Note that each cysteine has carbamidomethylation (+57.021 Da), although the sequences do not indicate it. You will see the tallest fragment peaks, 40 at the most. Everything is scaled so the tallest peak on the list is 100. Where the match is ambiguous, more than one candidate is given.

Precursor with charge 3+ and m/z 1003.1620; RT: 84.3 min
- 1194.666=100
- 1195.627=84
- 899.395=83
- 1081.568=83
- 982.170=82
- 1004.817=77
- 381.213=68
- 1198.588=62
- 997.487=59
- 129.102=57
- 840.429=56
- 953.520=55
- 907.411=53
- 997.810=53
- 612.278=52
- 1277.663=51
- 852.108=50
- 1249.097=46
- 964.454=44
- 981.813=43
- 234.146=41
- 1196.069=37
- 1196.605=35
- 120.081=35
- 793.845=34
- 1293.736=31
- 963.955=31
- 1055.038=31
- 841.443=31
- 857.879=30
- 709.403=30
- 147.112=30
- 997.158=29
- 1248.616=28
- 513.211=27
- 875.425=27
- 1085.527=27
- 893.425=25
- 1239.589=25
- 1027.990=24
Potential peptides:
  LM[+15.9949]DHVGTEPSMKEDQVIQLMNTIFSK: 0.90
Elemental formula: C129H211N33O43S3
Precursor mass error: +4.7 ppm
Matched intensity: 62%
Bonds covered: 12 of 25
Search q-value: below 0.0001
Organism: Mus musculus
Precursor neutral mass: 3006.464 Da
Residues whose order the peaks leave open: L1-H4, G6-E8, P9-D14, M20-I23
Fragment assignments: y1 147.112 | y2 234.146 | y3 381.213 | y7 840.429 | y8 953.520 | y9 1081.568 | y10 1194.666 | y11 1293.736 | y18^2 1055.038 | y21^2 1198.588 | b4 513.211 | b5 612.278 | b8 899.395 | b14^2 793.845 | b15^2 857.879 | b16^2 907.411 | b17^2 963.955 | b18^2 1027.990 | y1-H2O 129.102 | b22-NH3^2 1249.097 | parent-H2O^3 997.158 | parent-NH3^3 997.487 | F immonium 120.081 | b17^2 13C 964.454

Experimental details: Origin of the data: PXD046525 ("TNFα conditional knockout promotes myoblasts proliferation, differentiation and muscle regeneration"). Organism of origin: Mus musculus. Recorded for this sample: material: primary myoblasts; genotype: floxed control (Tnf flox); time: 2 days differentiation; extract: nuclear protein fraction. Proteolysis was carried out with trypsin. Acquisition: HCD on Orbitrap Exploris 480.